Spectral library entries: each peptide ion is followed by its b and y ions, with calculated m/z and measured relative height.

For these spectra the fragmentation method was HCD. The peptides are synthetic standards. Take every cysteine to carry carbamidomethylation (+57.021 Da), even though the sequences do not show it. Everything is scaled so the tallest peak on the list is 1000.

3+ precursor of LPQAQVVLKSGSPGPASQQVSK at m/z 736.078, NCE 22
- 147.11: 31 y_1
- 211.14: 97 b_2
- 234.14: 123 y_2
- 333.21: 38 y_3
- 339.20: 99 b_3
- 410.24: 121 b_4
- 422.73: 97 y_8++
- 461.27: 30 y_4
- 499.77: 1000 y_10++
- 532.83: 51 b_10++
- 538.30: 133 b_5
- 543.28: 98 y_11++
- 561.34: 37 b_11++
- 571.79: 22 y_12++
- 604.85: 182 b_12++
- 615.31: 44 y_13++
- 637.37: 207 b_6
- 653.38: 62 b_13++
- 676.36: 37 y_6
- 679.36: 179 y_14++
- 681.89: 100 b_14++
- 730.42: 924 b_15++
- 735.90: 905 y_15++
- 747.40: 25 y_7
- 765.94: 46 b_16++
- 785.43: 332 y_16++
- 834.97: 313 y_17++
- 844.45: 167 y_8
- 849.52: 207 b_8
- 873.48: 31 b_18++
- 899.00: 282 y_18++
- 901.47: 110 y_9
- 934.52: 370 y_19++
- 937.51: 39 b_19++
- 977.61: 59 b_9
- 987.04: 70 b_20++
- 998.53: 856 y_10
- 998.54: 856 y_20++
- 1030.56: 44 b_21++
- 1047.07: 52 y_21++
- 1085.56: 46 y_11
- 1142.58: 67 y_12
- 1208.70: 269 b_12
- 1229.61: 90 y_13

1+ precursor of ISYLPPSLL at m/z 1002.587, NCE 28
- 201.12: 7 b_2
- 364.19: 43 b_3
- 429.27: 25 y_4
- 477.27: 7 b_4
- 526.32: 1000 y_5
- 574.32: 11 b_5
- 639.41: 36 y_6
- 671.38: 6 b_6
- 758.41: 21 b_7
- 871.49: 38 b_8

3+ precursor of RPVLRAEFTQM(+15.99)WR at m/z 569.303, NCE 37
- 175.12: 1000 y_1
- 311.71: 243 b_5++
- 353.23: 148 b_3
- 361.20: 223 y_2
- 411.75: 296 b_7++
- 466.31: 176 b_4
- 485.29: 103 b_8++
- 535.81: 225 b_9++
- 599.84: 547 b_10++
- 636.29: 76 y_4
- 673.36: 496 b_11++
- 726.87: 48 y_11++
- 737.34: 88 y_5
- 775.40: 337 y_12++

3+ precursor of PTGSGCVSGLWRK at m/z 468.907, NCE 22
- 147.11: 32 y_1
- 199.11: 224 b_2
- 245.15: 5 y_3++
- 256.13: 7 b_3
- 301.69: 22 y_4++
- 303.21: 13 y_2
- 330.20: 60 y_5++
- 343.16: 8 b_4
- 373.72: 156 y_6++
- 400.18: 11 b_5
- 423.25: 42 y_7++
- 489.29: 114 y_3
- 503.27: 19 y_8++
- 531.78: 40 y_9++
- 560.21: 190 b_6
- 575.30: 63 y_10++
- 602.38: 32 y_4
- 603.81: 1000 y_11++
- 629.80: 42 b_12++
- 654.33: 991 y_12++
- 659.40: 92 y_5
- 746.43: 211 y_6
- 803.34: 24 b_9
- 845.50: 17 y_7
- 916.42: 6 b_10